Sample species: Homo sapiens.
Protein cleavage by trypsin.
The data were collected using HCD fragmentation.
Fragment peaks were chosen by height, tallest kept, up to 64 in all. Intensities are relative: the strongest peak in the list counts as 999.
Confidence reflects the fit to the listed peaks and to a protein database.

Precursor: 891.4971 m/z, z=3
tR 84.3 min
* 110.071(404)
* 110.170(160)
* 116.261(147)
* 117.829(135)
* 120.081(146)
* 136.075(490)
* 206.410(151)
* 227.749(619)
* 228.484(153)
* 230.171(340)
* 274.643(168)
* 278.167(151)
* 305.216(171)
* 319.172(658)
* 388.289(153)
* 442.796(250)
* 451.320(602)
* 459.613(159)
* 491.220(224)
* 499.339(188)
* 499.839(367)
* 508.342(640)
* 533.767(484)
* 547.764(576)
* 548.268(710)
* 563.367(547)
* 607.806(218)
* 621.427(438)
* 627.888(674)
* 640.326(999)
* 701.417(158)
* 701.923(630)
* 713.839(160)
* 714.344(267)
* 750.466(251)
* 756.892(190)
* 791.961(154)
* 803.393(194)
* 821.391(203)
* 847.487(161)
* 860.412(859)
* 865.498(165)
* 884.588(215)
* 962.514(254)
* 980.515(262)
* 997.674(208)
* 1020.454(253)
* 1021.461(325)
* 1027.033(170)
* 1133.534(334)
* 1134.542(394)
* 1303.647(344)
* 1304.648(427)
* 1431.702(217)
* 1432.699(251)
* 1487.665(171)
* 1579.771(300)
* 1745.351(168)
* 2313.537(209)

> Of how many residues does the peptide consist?
14 residues long.

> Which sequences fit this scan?
[+304.2071]-K[+304.2071]FLQEFYQDDELGK[+304.2071] (0.99)

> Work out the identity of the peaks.
imm F: 120.081
imm Y: 136.075
intact tag: 305.216
b2++: 442.796
y1: 451.320
b3++: 499.339
y2: 508.342
b4++: 563.367
y3: 621.427
b5++: 627.888
b6++: 701.417
y4: 750.466
y5-H2O: 847.487
y5: 865.498
b2: 884.588
y6-H2O: 962.514
y6: 980.515
b3: 997.674

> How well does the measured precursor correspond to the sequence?
The theoretical value, m/z 891.4966, yields a relative error of +0.6 ppm.

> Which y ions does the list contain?
y1, y2, y3, y4, y5 and y6.

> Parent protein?
DNA replication licensing factor MCM7 (MCM7, P33993), residues 15 to 28.

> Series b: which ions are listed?
b2, b3, b4, b5 and b6.